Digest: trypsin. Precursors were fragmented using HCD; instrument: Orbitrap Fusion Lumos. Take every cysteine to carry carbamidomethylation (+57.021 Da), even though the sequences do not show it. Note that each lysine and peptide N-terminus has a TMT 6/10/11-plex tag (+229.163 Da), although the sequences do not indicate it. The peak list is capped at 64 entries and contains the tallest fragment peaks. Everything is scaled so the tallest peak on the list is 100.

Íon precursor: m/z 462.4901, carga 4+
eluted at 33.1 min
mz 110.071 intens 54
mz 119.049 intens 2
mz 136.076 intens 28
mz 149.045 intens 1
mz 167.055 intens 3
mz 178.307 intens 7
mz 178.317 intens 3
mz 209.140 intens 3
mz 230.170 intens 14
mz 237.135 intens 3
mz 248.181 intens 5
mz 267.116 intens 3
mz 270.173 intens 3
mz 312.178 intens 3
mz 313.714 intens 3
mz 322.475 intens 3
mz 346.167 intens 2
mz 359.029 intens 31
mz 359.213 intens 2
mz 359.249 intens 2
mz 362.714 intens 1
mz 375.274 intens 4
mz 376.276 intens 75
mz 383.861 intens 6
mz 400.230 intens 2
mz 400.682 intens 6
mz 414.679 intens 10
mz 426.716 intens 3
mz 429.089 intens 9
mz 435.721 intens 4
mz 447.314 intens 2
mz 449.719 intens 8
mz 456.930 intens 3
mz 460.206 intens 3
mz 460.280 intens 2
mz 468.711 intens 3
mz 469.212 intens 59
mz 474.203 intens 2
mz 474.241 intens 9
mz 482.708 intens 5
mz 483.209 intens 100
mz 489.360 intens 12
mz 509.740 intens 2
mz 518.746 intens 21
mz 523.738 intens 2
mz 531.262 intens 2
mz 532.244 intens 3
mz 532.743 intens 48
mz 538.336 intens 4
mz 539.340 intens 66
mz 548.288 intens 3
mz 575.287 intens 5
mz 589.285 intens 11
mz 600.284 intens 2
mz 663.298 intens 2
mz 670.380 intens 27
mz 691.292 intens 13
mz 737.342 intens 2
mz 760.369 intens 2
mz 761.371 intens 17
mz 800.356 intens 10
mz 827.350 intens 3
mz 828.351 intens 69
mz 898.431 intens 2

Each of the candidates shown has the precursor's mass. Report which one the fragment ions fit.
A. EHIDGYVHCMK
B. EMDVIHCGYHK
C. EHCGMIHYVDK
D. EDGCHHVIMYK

Option: D; peptide: EDGCHHVIMYK. Matching the b and y ions to the spectrum gives 2 for A, 2 for B, 2 for C and 14 for D.

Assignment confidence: firm
Fragment assignments:
- y1, 376.276
- y2, 539.340
- y2(2+), 270.173
- y3, 670.380
- b1, 359.213
- b2, 474.241
- b3, 531.262
- b4, 691.292
- b5, 828.351
- b5(2+), 414.679
- b6(2+), 483.209
- b6(3+), 322.475
- b7(2+), 532.743
- b8(2+), 589.285
- y1-NH3, 359.249
- b6-H2O(2+), 474.203
- b7-H2O(2+), 523.738
- a4, 663.298
- a5, 800.356
- HV-CO internal, 209.140
- HV internal, 237.135
- immonium H, 110.071
- immonium Y, 136.076
- whole tag, 230.170